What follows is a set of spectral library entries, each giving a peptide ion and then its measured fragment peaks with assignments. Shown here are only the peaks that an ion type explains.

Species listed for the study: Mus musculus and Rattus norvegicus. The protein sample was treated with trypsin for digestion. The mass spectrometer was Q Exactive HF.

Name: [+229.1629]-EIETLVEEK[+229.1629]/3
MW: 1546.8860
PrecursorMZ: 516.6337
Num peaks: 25
201.122 82 internal-VE-28
215.138 19 internal-TL
229.117 86 internal-VE
230.169 777 cleaved tag
244.155 76 y2-18^2+
331.216 276 a1
358.207 37 y4-18^2+
359.210 726 b1
376.273 739 y1
444.299 185 a2
472.294 363 b2
487.304 93 y2-18
505.315 680 y2
573.342 177 a3
601.336 705 b3
616.347 179 y3-18
634.357 999 y3
674.392 111 a4
684.372 553 b4-18
702.383 969 b4
733.425 299 y4
787.472 107 a5
797.455 161 b5-18
815.466 691 b5
914.533 115 b6
Est. probability: 0.99

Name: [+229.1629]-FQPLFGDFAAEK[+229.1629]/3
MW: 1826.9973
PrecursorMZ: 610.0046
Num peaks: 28
120.080 999 F immonium
183.148 49 internal-PL-28
191.117 28 internal-FA-28
205.096 18 internal-FG
211.143 17 internal-PL
219.111 18 internal-FA
230.169 571 cleaved tag
320.122 156 internal-FGD
349.241 101 a1
376.273 457 y1
377.236 268 b1
477.298 118 a2
487.307 44 y2-18
505.289 625 b2
530.259 34 internal-PLFGD
576.352 490 y3
602.348 46 b3
647.389 225 y4
687.436 68 a4
715.430 341 b4
794.459 43 y5
834.498 14 a5
862.496 72 b5
919.521 31 b6
966.503 32 y7
1034.546 379 b7
1113.566 14 y8
1181.617 31 b8
Est. probability: 0.99

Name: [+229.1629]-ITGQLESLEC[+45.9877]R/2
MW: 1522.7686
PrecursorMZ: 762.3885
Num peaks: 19
112.086 34 R-17 immonium
158.091 141 y1-17
175.118 183 y1
230.169 999 cleaved tag
287.133 59 internal-TGQ
307.087 38 y2-17
315.257 248 a1
324.114 203 y2
343.253 236 b1
444.297 61 b2
473.327 38 a3
501.320 48 b3
601.385 48 a4
629.378 244 b4
742.460 57 b5
871.503 130 b6
958.533 47 b7
1181.519 133 y10
1200.666 126 b9
Est. probability: 0.99

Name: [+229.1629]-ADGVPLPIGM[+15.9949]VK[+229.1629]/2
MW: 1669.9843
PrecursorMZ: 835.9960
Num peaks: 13
230.169 740 cleaved tag
273.210 143 a1
301.205 39 b1
376.273 223 y1
416.231 580 b2
473.254 409 b3
544.327 279 a4
572.322 454 b4
615.396 57 y4-64
803.996 999 p-64^2+
889.533 143 y6
1035.670 196 y8-64
1099.673 159 y8
Est. probability: 0.99

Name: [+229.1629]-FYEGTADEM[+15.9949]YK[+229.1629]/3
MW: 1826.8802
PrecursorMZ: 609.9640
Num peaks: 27
120.080 100 F immonium
136.075 256 Y immonium
187.071 31 internal-EG
230.169 999 cleaved tag
245.075 98 internal-DE
259.073 64 internal-EM[+15.9949]-18
277.084 31 internal-EM[+15.9949]
349.241 153 a1
376.273 903 y1
377.236 321 b1
512.304 88 a2
539.336 720 y2
540.299 237 b2
588.632 67 p-64^3+
588.966 99 p-64^3+ iso1
622.371 165 y3-64
641.344 101 a3
669.341 282 b3
686.370 96 y3
726.362 271 b4
799.414 68 a5
809.400 174 b5-18
827.407 219 b5
866.444 32 y5-64
898.440 137 b6
1013.470 258 b7
1142.517 67 b8
Est. probability: 0.99